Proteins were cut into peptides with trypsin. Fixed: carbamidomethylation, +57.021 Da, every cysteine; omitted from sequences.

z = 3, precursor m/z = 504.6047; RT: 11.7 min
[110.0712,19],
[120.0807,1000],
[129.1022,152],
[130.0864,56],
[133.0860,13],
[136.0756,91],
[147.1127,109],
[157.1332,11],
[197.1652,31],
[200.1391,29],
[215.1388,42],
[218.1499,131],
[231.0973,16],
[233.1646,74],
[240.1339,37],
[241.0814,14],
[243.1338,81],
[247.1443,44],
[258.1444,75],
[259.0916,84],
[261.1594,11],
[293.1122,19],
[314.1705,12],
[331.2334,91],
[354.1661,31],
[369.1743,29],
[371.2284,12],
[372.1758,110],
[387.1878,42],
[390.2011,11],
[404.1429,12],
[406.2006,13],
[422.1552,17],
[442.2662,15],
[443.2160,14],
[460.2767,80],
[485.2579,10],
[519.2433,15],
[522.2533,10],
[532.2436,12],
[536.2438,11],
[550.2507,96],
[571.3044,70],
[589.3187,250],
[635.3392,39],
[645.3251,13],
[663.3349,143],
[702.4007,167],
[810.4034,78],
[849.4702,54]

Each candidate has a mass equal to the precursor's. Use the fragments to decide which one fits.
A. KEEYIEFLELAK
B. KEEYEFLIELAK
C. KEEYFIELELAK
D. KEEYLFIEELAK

D = KEEYLFIEELAK.

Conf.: confident, 99%
Peaks accounted for:
- y1, 147.11
- y2, 218.15
- y3, 331.23
- y4, 460.28
- y5, 589.32
- y6, 702.40
- y7, 849.47
- b2, 258.14
- b3, 387.19
- b4, 550.25
- b5, 663.33
- b6, 810.40
- y1-H2O, 129.10
- y1-NH3, 130.09
- y2-H2O, 200.14
- y4-H2O, 442.27
- y5-H2O, 571.30
- b2-H2O, 240.13
- b3-H2O, 369.17
- b4-H2O, 532.24
- b5-H2O, 645.33
- a4, 522.25
- a5, 635.34
- int(IE-CO), 215.14
- int(EE-CO), 231.10
- int(LF-CO), 233.16
- int(EE-H2O), 241.08
- int(IE), 243.13
- int(EE), 259.09
- int(LF), 261.16
- int(EY), 293.11
- int(ELA), 314.17
- int(IEE-H2O), 354.17
- int(IEE), 372.18
- int(FIE), 390.20
- int(EEY-H2O), 404.14
- int(EYL), 406.20
- int(EEY), 422.16
- int(EELA), 443.22
- int(IEEL), 485.26
- int(FIEE), 519.24
- Imm-F, 120.08
- Imm-Y, 136.08